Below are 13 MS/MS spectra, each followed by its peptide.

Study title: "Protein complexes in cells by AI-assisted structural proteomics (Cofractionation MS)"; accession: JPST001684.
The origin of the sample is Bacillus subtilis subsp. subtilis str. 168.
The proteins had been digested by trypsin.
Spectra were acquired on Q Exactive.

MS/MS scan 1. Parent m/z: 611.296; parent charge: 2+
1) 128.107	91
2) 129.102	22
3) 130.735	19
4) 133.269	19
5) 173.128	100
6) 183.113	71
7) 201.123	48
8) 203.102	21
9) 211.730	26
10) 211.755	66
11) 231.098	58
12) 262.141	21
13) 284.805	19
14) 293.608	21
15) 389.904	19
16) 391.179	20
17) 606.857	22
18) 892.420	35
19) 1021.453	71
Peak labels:
- 173.128: a2
- 183.113: b2-H2O
- 1021.453: y9
- 231.098: int. TE
- 201.123: b2
- 892.420: y8
- 129.102: y1-H2O
- 262.141: y2
- 203.102: int. TE-CO
- 391.179: y3
Assignment: VTETSEAIEDK
Confidence: fairly high, 90%
PTMs: none | Chemical formula: C50H84N12O23 | Monoisotopic mass: 1220.5772 Da | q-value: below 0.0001 | From protein: ATP-dependent RecD2 DNA helicase (recD2, O34481) | Position in protein: 39-49 | Order not shown by the fragments: V1-T2, T4-I8, D10-K11

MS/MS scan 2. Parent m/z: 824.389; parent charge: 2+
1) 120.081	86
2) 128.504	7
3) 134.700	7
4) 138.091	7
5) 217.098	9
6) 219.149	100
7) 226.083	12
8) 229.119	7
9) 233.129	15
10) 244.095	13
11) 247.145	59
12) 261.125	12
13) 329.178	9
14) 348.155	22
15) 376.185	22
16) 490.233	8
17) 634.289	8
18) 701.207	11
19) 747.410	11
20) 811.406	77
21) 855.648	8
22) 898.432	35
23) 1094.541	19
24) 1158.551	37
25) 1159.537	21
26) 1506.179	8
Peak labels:
- 219.149: a2
- 120.081: F immonium
- 811.406: y7
- 247.145: b2
- 1158.551: y10
- 898.432: y8
- 376.185: b3
- 348.155: int. PYS
- 233.129: int. PY-CO
- 244.095: int. EN
- 261.125: int. PY
- 226.083: int. EN-H2O
- 747.410: y7-CH4SO
- 490.233: b4
- 229.119: int. VE
Assignment: FVENPYSPGSLM(ox)YK
Confidence: fairly high, 90%
PTMs: oxidation on M12 | Chemical formula: C76H110N16O23S | Monoisotopic mass: 1646.7650 Da | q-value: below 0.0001 | From protein: Surfactin synthase subunit 2 (srfAB, Q04747) | Position in protein: 1865-1878 | Order not shown by the fragments: F1-V2, P5-Y6, P8-K14

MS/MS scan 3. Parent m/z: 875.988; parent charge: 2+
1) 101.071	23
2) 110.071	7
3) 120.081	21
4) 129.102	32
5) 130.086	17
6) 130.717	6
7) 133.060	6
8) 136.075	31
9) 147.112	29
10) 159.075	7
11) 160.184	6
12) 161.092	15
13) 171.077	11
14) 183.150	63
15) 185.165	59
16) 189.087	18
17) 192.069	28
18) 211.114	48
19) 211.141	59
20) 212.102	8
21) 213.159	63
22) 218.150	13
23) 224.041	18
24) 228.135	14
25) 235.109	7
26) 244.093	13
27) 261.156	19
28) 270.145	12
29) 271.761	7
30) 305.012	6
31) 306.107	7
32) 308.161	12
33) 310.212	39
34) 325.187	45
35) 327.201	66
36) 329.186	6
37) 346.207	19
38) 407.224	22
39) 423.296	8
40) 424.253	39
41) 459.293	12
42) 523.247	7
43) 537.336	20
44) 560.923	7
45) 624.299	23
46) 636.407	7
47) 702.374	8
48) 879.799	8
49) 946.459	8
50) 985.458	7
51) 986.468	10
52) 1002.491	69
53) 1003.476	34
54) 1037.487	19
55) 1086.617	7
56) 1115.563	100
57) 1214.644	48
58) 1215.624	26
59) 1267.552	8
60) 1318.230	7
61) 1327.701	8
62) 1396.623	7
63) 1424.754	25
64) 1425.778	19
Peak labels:
- 1115.563: y10
- 1002.491: y9
- 327.201: b3
- 183.150: int. PI-CO
- 213.159: b2
- 185.165: a2
- 211.141: int. PI
- 1214.644: y11
- 325.187: int. LNP
- 424.253: b4
- 310.212: int. PIV
- 129.102: y1-H2O
- 147.112: y1
- 1424.754: y13
- 101.071: Q immonium
- 407.224: b4-NH3
- 537.336: b5
- 346.207: y3
- 130.086: y1-NH3
- 228.135: int. LN
- 244.093: int. NE
- 218.150: y2
- 459.293: y4
- 423.296: int. PIVI
- 1327.701: y12
- 212.102: int. NP
- 702.374: y6
- 636.407: b6
- 985.458: y9-NH3
- 329.186: y3-NH3
Assignment: VLNPIVIGNENEIQAK
Confidence: high, 99%
PTMs: none | Chemical formula: C77H131N21O25 | Monoisotopic mass: 1749.9625 Da | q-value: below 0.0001 | From protein: Phosphate acetyltransferase (pta, P39646) | Position in protein: 41-56 | Order not shown by the fragments: V1-L2, G8-E10, N11-E12

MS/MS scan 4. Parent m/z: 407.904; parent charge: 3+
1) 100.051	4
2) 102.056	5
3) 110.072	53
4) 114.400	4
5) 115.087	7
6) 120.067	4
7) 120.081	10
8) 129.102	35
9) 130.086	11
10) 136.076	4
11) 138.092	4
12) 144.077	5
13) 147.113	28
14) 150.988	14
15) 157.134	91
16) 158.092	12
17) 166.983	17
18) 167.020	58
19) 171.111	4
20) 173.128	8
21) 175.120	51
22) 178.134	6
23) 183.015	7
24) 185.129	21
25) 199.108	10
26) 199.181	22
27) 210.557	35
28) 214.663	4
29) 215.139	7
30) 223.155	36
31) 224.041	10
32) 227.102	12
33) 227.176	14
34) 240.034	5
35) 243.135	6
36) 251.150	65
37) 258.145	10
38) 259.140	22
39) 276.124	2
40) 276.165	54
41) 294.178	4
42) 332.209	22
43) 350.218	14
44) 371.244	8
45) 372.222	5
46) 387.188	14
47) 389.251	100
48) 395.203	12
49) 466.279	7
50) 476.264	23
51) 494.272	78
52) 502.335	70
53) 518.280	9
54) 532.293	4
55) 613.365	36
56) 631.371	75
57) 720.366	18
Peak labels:
- 389.251: y3
- 494.272: b5
- 631.371: y5
- 502.335: y4
- 251.150: b2
- 276.165: y2
- 110.072: H immonium
- 175.120: y1
- 613.365: y5-H2O
- 223.155: a2
- 476.264: b5-H2O
- 199.181: int. II-CO
- 332.209: b3-H2O
- 259.140: y2-NH3
- 720.366: b7
- 227.176: int. II
- 350.218: b3
- 158.092: y1-NH3
- 227.102: int. PE
- 199.108: int. PE-CO
- 371.244: y3-H2O
- 466.279: a5
- 215.139: int. IT
- 243.135: int. EI
- 372.222: y3-NH3
- 102.056: E immonium
Assignment: HLVSGPEIITR
Confidence: high, 99%
PTMs: none | Chemical formula: C54H92N16O16 | Monoisotopic mass: 1220.6877 Da | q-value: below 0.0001 | From protein: Ribonuclease J2 (rnjB, O31760) | Position in protein: 479-489 | Order not shown by the fragments: H1-L2, S4-G5

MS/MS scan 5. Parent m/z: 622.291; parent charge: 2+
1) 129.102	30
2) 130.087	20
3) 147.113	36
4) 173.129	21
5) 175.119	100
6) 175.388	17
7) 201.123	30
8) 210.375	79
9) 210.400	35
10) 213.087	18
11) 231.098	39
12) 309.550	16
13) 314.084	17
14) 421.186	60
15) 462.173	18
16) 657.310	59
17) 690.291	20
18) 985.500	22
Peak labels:
- 175.119: y1
- 421.186: y3
- 657.310: y5
- 231.098: a2
- 201.123: int. SL
- 985.500: y8
- 173.129: int. SL-CO
Assignment: EESLQHVMDR
Confidence: fairly high, 90%
PTMs: none | Chemical formula: C50H82N16O19S | Monoisotopic mass: 1242.5663 Da | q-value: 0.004 | From protein: Putative HTH-type transcriptional regulator YwgB (ywgB, P71047) | Position in protein: 125-134 | Order not shown by the fragments: S3-Q5, H6-V7, M8-D9

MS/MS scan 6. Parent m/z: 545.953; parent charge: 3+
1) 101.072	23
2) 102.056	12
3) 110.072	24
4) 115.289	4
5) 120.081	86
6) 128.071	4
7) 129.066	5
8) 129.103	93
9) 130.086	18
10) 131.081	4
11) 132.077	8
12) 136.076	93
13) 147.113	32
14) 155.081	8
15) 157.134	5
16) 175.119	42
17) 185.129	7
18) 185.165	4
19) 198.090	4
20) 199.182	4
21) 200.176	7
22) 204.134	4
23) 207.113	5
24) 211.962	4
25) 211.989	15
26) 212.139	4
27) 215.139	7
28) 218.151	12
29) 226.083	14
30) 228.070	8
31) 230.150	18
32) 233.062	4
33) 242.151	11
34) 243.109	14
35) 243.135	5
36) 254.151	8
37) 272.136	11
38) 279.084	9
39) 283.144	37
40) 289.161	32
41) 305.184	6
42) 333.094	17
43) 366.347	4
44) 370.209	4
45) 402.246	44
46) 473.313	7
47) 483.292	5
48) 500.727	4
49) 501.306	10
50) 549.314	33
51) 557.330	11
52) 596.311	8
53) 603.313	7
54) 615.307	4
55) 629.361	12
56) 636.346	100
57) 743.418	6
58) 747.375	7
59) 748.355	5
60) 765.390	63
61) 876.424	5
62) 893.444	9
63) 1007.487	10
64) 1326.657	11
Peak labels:
- 636.346: y5
- 120.081: F immonium
- 765.390: y6
- 402.246: y3
- 175.119: y1
- 549.314: y4
- 289.161: y2
- 101.072: Q immonium
- 230.150: b2
- 243.109: int. QN
- 102.056: E immonium
- 629.361: b6
- 272.136: y2-NH3
- 242.151: b5-H2O++
- 1007.487: y8
- 501.306: b5
- 893.444: y7
- 747.375: y6-H2O
- 215.139: int. TI
- 483.292: b5-H2O
- 748.355: y6-NH3
- 876.424: y7-NH3
- 212.139: b2-H2O
- 370.209: b4-H2O
Assignment: TKGTIQNQESFLNR
Confidence: high, 99%
PTMs: none | Chemical formula: C69H114N22O24 | Monoisotopic mass: 1634.8376 Da | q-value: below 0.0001 | From protein: Lactate utilization protein C (lutC, O32259) | Position in protein: 2-15 | Order not shown by the fragments: T1-K2, G3-I5

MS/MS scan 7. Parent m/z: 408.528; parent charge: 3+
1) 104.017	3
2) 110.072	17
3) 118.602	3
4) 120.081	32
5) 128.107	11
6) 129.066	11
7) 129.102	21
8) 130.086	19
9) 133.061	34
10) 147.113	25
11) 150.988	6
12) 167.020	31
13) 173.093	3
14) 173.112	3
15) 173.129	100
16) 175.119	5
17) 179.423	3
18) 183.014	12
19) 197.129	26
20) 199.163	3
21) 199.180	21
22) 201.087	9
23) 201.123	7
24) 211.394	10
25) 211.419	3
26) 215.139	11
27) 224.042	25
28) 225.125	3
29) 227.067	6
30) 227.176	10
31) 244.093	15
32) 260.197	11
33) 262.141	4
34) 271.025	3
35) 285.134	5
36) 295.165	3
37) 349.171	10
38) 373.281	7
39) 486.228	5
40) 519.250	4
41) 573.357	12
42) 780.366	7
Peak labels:
- 173.129: a2
- 120.081: F immonium
- 147.113: y1
- 129.102: y1-H2O
- 130.086: y1-NH3
- 110.072: H immonium
- 244.093: int. DQ
- 349.171: y3
- 780.366: y6
- 201.123: b2
- 486.228: y4
- 285.134: int. FH
- 262.141: y2
Assignment: SIDQFFHSDK
Confidence: high, 99%
PTMs: none | Chemical formula: C55H78N14O18 | Monoisotopic mass: 1222.5619 Da | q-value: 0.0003 | From protein: Uncharacterized ATPase YjoB (yjoB, O34703) | Position in protein: 200-209 | Order not shown by the fragments: S1-I2, D3-Q4

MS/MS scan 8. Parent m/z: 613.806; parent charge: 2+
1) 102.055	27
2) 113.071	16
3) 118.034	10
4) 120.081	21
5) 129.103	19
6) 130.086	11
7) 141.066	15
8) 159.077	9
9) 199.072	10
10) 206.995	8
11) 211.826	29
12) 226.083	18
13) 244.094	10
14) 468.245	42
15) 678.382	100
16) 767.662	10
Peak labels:
- 678.382: y6
- 468.245: y4
- 102.055: E immonium
- 120.081: F immonium
- 129.103: y1-H2O
- 226.083: int. EN-H2O
- 141.066: b2-H2O
- 130.086: y1-NH3
- 244.094: int. EN
- 159.077: b2
Assignment: ASENFPITGYK
Confidence: fairly high, 90%
PTMs: none | Chemical formula: C56H83N13O18 | Monoisotopic mass: 1225.5979 Da | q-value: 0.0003 | From protein: Aspartate ammonia-lyase (ansB, P26899) | Position in protein: 33-43 | Order not shown by the fragments: A1-S2, E3-F5, P6-I7, T8-K11

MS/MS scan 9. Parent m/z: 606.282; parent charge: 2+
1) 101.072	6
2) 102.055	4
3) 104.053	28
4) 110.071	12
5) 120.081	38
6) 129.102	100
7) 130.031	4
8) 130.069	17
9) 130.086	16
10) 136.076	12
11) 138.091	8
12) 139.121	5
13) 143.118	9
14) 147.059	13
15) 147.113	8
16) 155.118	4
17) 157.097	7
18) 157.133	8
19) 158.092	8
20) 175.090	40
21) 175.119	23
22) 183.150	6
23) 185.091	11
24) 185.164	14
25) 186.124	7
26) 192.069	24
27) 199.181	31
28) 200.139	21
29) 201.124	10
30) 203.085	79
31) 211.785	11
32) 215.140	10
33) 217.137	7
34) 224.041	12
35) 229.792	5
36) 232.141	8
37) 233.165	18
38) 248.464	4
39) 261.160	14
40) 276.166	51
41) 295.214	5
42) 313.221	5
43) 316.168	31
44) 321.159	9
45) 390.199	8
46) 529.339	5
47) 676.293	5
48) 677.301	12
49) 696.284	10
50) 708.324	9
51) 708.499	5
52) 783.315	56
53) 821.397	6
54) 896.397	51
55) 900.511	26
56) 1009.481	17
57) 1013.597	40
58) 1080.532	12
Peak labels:
- 203.085: b2
- 783.315: y6
- 276.166: y2
- 896.397: y7
- 175.090: a2
- 316.168: b3
- 104.053: M immonium
- 175.119: y1
- 1009.481: y8
- 1080.532: y9
- 696.284: y5
- 158.092: y1-NH3
Assignment: MAILSC[+71.0371]MDTR
Confidence: fairly high, 90%
From protein: Putative carbonic anhydrase YtiB (ytiB, O34872) | Position in protein: 33-42

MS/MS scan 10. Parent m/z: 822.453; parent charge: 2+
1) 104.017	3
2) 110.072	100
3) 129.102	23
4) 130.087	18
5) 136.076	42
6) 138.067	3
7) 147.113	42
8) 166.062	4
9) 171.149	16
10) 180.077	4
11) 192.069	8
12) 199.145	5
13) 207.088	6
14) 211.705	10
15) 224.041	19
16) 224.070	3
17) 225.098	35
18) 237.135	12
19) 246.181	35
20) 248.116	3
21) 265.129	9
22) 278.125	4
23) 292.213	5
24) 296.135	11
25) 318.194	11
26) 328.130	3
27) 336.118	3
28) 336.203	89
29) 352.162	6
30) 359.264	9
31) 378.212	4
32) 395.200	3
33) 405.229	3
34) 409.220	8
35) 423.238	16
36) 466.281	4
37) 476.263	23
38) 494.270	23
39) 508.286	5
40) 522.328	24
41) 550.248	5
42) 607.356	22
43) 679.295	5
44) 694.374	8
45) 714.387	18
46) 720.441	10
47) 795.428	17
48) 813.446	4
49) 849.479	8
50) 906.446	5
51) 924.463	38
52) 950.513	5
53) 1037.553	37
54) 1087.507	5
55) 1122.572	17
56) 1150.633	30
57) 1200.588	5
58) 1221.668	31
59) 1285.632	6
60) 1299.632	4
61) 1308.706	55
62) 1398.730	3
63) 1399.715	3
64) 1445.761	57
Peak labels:
- 110.072: H immonium
- 336.203: b3
- 1445.761: y13
- 1308.706: y12
- 147.113: y1
- 136.076: Y immonium
- 924.463: y8
- 1037.553: y9
- 225.098: int. HS
- 246.181: y2
- 1221.668: y11
- 1150.633: y10
- 522.328: y4
- 129.102: y1-H2O
- 476.263: b5-H2O
- 494.270: b5
- 607.356: b6
- 714.387: y13-H2O++
- 130.087: y1-NH3
- 1122.572: b11
- 795.428: y7
- 171.149: a2
- 423.238: b4
- 237.135: int. VH
- 318.194: b3-H2O
- 296.135: int. HSA
- 720.441: b7
- 359.264: y3
- 409.220: int. HSAL
- 849.479: b8
- 694.374: y6
- 207.088: int. HS-H2O
- 1285.632: b12
- 906.446: y8-H2O
- 199.145: b2
- 278.125: int. HSA-H2O
- 813.446: parent-H2O++
- 405.229: b4-H2O
- 1398.730: b13
- 336.118: int. GDY
Assignment: VVHSALLETGDYLVK
Confidence: high, 99%
PTMs: none | Chemical formula: C75H122N18O23 | Monoisotopic mass: 1642.8930 Da | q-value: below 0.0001 | From protein: Mannitol-1-phosphate 5-dehydrogenase (mtlD, P42957) | Position in protein: 244-258 | Order not shown by the fragments: G10-D11

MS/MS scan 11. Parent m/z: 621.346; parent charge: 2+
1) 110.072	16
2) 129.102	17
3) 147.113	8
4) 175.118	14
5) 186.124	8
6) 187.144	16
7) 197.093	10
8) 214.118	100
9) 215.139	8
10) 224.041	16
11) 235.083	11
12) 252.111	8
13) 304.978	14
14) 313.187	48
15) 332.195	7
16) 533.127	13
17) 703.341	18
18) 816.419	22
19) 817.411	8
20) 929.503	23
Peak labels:
- 214.118: b2
- 313.187: b3
- 929.503: y9
- 816.419: y8
- 703.341: y7
- 129.102: y1-H2O
- 197.093: b2-NH3
- 147.113: y1
- 186.124: a2
- 332.195: y3
Assignment: VNVIIGENAQGK
Confidence: high, 99%
PTMs: none | Chemical formula: C53H92N16O18 | Monoisotopic mass: 1240.6776 Da | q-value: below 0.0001 | From protein: DNA replication and repair protein RecF (recF, P05651) | Position in protein: 25-36 | Order not shown by the fragments: V1-N2, G6-A9, Q10-G11

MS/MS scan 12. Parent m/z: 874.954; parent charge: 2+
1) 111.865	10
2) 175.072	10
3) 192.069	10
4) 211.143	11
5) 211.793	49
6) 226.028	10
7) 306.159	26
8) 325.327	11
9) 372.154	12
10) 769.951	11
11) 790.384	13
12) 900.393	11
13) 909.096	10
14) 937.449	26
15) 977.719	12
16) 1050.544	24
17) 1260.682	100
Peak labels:
- 1260.682: y10
- 937.449: y7
- 306.159: y2
- 1050.544: y8
- 790.384: y6
- 372.154: int. QQD
- 211.143: int. PI
- 175.072: int. SS
Assignment: VSSSQPILFLQQDMR
Confidence: fairly high, 90%
PTMs: none | Chemical formula: C76H125N21O24S | Monoisotopic mass: 1747.8927 Da | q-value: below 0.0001 | From protein: Putative methyltransferase YqeM (yqeM, P54458) | Position in protein: 74-88 | Order not shown by the fragments: V1-Q5, P6-I7, L10-D13, M14-R15

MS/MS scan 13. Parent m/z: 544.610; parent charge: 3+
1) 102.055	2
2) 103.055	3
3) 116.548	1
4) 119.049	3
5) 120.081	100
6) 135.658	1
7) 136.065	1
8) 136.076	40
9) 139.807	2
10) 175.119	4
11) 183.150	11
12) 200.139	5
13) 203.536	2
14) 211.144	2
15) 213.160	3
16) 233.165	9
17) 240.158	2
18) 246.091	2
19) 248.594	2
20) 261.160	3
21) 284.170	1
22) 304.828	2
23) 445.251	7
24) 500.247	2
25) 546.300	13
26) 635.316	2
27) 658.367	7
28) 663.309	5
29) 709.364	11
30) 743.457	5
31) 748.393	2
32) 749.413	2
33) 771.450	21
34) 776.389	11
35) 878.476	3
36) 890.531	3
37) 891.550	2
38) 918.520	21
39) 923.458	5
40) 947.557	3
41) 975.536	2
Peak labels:
- 120.081: F immonium
- 136.076: Y immonium
- 546.300: y5
- 776.389: b6
- 709.364: y6
- 233.165: int. LF-CO
- 445.251: y4
- 923.458: b7
- 663.309: b5
- 175.119: y1
- 261.160: int. LF
- 500.247: b4
- 635.316: a5
Assignment: DDRLYLFYTGNVR
Confidence: high, 99%
PTMs: none | Chemical formula: C74H110N20O22 | Monoisotopic mass: 1630.8104 Da | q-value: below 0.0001 | From protein: Sucrose-6-phosphate hydrolase (sacA, P07819) | Position in protein: 110-122 | Order not shown by the fragments: D1-L4, G10-V12